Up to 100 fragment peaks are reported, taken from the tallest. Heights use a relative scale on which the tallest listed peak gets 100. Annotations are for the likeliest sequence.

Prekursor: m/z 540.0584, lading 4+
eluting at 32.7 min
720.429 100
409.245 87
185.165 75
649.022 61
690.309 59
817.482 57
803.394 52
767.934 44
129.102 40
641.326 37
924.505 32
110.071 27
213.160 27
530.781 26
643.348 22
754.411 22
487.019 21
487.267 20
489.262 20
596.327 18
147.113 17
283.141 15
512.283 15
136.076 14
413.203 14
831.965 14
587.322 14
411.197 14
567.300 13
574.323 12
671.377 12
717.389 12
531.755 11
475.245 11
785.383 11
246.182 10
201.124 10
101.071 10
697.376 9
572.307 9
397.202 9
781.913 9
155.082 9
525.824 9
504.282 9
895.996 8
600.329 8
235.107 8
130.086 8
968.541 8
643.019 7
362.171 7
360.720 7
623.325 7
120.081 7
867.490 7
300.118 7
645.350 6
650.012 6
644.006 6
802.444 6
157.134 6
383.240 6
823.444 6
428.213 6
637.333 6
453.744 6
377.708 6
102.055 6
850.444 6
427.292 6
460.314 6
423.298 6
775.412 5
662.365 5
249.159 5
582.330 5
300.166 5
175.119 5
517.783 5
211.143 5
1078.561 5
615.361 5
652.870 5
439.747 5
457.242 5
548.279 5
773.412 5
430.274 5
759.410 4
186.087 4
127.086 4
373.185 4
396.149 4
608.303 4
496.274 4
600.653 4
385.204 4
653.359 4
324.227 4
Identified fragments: 147.113: y1 +K, 246.182: y2 +V, 383.240: y3 +H, 512.283: y4 +E, 641.326: y5 +E, 754.411: y6 +L, 377.708: y6^2, 867.490: y7 +L, 968.541: y8 +T, 767.934: y13^2, 831.965: y14^2 +Q, 895.996: y15^2 +Q, 924.505: y16^2 +G, 649.022: y17^3 +P, 487.019: y17^4, 213.160: b2 +LV, 129.102: y1-H2O, 130.086: y1-NH3, 823.444: y14-NH3^2, 185.165: a2, 283.141: int(PGQ), 396.149: int(EEH), 411.197: int(PGQQ), 101.071: imm Q, 102.055: imm E, 110.071: imm H, 487.267: y17^4 13C
Rank 1: LVPGQQPERIATLLEEHVK [0.99]
Chemical formula: C96H161N27O29 | Monoisotopic mass: 2156.1954 Da | Share of listed intensity explained: 39% | Bond coverage: 13 of 18 | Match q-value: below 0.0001 | From protein: Peptidase M20 (Amuc_1759, B2UMM1) | Species: Akkermansia muciniphila | Order not fixed by the main ion series: L1-V2, P7-A11
Likely interfering peptide: DFKPSDLPPYTLVK/3 at m/z 540.63, with 460.314: y4, 690.309: b6, 720.429: y6, 803.394: b7, 817.482: y7

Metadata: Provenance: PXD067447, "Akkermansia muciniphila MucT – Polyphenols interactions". The sample under study is from Akkermansia muciniphila ATCC BAA-835. Recorded for this sample: strain: MucT (ATCC BAA-835); material: cells; medium: basal medium; treatment: vehicle control; time: 21 h. Peptides were produced with trypsin as the protease. Data were collected with HCD fragmentation on Orbitrap Exploris 480.